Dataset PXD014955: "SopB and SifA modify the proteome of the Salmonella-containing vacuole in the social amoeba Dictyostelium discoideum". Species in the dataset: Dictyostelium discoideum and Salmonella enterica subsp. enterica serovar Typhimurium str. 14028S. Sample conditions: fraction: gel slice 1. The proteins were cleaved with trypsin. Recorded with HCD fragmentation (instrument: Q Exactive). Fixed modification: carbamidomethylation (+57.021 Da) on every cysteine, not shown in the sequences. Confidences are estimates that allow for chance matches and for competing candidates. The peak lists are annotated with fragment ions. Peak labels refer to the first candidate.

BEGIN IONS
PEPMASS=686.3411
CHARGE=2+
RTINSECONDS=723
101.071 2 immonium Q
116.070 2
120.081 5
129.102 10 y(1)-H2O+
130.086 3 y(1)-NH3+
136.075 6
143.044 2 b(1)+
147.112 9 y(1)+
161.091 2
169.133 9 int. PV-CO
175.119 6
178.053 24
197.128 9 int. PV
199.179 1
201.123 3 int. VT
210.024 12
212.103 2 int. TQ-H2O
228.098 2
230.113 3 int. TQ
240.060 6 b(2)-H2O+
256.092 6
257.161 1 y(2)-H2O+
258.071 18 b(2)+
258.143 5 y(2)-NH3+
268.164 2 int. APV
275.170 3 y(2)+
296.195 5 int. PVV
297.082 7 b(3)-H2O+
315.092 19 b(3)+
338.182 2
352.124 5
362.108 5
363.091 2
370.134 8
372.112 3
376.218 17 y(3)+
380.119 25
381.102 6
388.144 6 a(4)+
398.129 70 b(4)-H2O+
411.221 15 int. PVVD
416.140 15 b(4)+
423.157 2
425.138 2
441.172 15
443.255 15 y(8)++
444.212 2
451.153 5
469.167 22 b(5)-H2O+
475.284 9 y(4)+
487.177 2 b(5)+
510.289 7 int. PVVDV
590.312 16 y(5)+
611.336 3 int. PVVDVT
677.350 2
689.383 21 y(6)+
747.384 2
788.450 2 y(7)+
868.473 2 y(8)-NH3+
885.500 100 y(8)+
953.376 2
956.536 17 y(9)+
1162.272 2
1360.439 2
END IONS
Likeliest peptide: [Formyl]-NDGTAPVVDVTQK [0.90]
Mods: formylation on the N-terminus; Chemical formula: C57H94N16O23; Monoisotopic mass: 1370.6678 Da; Intensity explained: 75%; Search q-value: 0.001; Precursor neutral mass: 1370.668 Da